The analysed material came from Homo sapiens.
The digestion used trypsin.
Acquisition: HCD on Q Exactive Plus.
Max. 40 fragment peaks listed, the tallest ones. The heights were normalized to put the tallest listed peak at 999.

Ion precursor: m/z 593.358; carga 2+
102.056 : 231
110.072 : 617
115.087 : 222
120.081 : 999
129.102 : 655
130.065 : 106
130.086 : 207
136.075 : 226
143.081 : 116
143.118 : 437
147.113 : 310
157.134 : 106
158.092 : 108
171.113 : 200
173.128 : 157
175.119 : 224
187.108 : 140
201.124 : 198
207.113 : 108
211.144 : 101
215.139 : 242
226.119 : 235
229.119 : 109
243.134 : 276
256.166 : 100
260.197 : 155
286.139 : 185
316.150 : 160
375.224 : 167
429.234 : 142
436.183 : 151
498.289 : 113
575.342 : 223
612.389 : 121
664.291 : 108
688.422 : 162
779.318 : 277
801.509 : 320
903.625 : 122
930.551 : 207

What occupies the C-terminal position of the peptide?
Residue: lysine (K).

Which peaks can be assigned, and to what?
| m/z | ion |
|---|---|
| 147.113 | y1 +K |
| 260.197 | y2 +L |
| 375.224 | y3 +D |
| 575.342 | y5 +SL |
| 688.422 | y6 +L |
| 801.509 | y7 +L |
| 930.551 | y8 +E |
| 143.081 | b2 +AA |
| 256.166 | b3 +L |
| 498.289 | b5 +EL |
| 129.102 | y1-H2O |
| 130.086 | y1-NH3 |
| 115.087 | a2 |
| 316.150 | int. SLD |
| 429.234 | int. LSLD |
| 102.056 | E immonium |

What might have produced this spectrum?
AALELLSLDLK
Chance of being right: 99%